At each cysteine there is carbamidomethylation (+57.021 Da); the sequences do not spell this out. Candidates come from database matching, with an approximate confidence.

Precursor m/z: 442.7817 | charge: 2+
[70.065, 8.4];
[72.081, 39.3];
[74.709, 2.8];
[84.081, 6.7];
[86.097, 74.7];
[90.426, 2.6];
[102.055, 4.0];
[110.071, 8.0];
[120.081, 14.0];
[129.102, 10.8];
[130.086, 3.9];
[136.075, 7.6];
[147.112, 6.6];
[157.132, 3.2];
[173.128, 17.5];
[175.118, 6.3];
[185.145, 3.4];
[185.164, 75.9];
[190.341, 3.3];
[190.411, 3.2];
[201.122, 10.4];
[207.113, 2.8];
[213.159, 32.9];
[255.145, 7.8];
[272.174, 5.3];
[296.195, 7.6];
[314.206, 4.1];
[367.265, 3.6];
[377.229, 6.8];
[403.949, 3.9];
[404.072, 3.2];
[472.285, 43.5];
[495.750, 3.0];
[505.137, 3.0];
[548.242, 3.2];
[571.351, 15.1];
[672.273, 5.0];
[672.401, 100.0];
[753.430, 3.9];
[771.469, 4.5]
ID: IVTVSLPR (0.99)
Modifications: none
Formula: C40H73N11O11
Calculated mass: 883.5491 Da
Backbone bonds with an ion: 6 of 7
Order taken from the database: S5-L6
Fragment annotation:
mz,ion
70.065,imm(P)
72.081,imm(V)
86.097,imm(L/I)
173.128,int. VT-CO
175.118,y1+
185.164,a2+
201.122,int. VT
213.159,b2+
255.145,y2-NH3+
272.174,y2+
296.195,b3-H2O+
314.206,b3+
377.229,y7-H2O++
472.285,y4+
571.351,y5+
672.401,y6+
771.469,y7+

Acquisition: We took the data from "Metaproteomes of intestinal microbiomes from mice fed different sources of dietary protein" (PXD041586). Digestion: trypsin. MS2 spectra: HCD, acquired on Q Exactive HF.